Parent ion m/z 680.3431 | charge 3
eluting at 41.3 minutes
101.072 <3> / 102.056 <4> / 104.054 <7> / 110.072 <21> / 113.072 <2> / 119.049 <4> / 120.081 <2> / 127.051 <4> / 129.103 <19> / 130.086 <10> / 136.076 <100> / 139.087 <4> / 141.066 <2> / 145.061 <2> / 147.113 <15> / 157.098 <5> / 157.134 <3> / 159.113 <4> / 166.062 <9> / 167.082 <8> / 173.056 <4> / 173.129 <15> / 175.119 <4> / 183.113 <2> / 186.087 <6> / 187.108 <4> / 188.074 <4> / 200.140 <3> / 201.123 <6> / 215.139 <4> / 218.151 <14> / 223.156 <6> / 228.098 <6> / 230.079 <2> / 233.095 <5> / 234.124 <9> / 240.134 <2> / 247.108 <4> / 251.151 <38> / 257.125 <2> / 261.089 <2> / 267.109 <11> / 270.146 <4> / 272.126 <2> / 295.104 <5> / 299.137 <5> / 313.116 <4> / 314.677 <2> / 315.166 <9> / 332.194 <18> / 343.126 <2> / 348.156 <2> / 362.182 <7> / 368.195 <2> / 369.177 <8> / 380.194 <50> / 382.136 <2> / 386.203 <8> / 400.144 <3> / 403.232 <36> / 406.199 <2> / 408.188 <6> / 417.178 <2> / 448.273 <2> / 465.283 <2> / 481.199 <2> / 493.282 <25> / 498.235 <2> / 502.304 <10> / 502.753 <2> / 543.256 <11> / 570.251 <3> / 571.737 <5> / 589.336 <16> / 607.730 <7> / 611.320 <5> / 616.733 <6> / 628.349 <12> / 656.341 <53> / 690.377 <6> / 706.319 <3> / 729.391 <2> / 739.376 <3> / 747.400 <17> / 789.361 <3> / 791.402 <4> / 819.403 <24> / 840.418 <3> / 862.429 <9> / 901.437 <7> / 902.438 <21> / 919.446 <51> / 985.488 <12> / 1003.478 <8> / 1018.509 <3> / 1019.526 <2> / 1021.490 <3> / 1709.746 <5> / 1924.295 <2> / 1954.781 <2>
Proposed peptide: LHELYYTTVGN[Deamidated]GTSVANAK
Confidence in the match: high, 99%
PTMs: deamidation on N11
Matched intensity: 76%
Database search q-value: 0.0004
Peak annotations:
147.113: y1
218.151: y2
332.194: y3
403.232: y4
502.304: y5
589.336: y6
690.377: y7
747.400: y8
862.429: y9
919.446: y10
1018.509: y11
251.151: b2
380.194: b3
493.282: b4
656.341: b5
819.403: b6
1021.490: b8
129.103: y1-H2O
130.086: y1-NH3
200.140: y2-H2O
201.123: y2-NH3
315.166: y3-NH3
386.203: y4-NH3
729.391: y8-H2O
901.437: y10-H2O
362.182: b3-H2O
902.438: b7-H2O
1003.478: b8-H2O
223.156: a2
465.283: a4
628.349: a5
145.061: internal GN[Deamidated]-CO
157.098: internal VG
159.113: internal SV-CO
173.056: internal GN[Deamidated]
186.087: internal AN
187.108: internal SV
230.079: internal GN[Deamidated]G
257.125: internal ANA
267.109: internal HE
272.126: internal VGN[Deamidated]
406.199: internal ELY
543.256: internal HELY
102.056: immonium E
110.072: immonium H
136.076: immonium Y

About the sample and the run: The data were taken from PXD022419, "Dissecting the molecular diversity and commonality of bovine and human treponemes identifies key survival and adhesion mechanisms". Sample conditions: material: cell pellet. Protein cleavage by trypsin. Note that the instrument was Q Exactive.